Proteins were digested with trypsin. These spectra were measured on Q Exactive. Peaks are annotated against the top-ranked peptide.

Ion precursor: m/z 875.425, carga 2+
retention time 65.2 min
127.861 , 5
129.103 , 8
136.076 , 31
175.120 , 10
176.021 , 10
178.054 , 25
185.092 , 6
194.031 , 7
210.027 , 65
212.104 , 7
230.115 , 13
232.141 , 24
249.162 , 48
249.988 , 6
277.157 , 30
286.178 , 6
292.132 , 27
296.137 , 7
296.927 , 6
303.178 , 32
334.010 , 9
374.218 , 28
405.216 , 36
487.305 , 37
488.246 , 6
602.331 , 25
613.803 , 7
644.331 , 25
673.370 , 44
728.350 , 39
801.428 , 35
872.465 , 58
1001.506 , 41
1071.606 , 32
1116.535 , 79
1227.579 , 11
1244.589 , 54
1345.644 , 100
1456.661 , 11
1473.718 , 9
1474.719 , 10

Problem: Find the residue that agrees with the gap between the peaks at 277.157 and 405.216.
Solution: The step is 128.059; glutamine (Q) has residue mass 128.059 and matches it.

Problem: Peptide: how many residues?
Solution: Its length is 16 residues.

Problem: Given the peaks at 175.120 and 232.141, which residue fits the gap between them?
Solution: The gap is 57.021, which matches glycine (G), residue mass 57.021.

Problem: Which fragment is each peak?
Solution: 175.120 is y1 +R, 232.141 is y2 +G, 303.178 is y3 +A, 374.218 is y4 +A, 487.305 is y5 +L, 602.331 is y6 +D, 673.370 is y7 +A, 801.428 is y8 +Q, 872.465 is y9 +A, 1001.506 is y10 +E, 1116.535 is y11 +D, 1244.589 is y12 +Q, 1345.644 is y13 +T, 1473.718 is y14 +Q, 277.157 is b2 +IY, 405.216 is b3 +Q, 1227.579 is y12-NH3, 613.803 is y12-H2O^2, 728.350 is y14-H2O^2, 249.162 is a2, 212.104 is internal-QT-H2O, 230.115 is internal-QT, 292.132 is internal-YQ, 136.076 is immonium Y, 1474.719 is y14 13C

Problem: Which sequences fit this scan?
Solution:
- IYQTQDEAQADLAAGR | 0.99

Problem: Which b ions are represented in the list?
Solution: b2 and b3.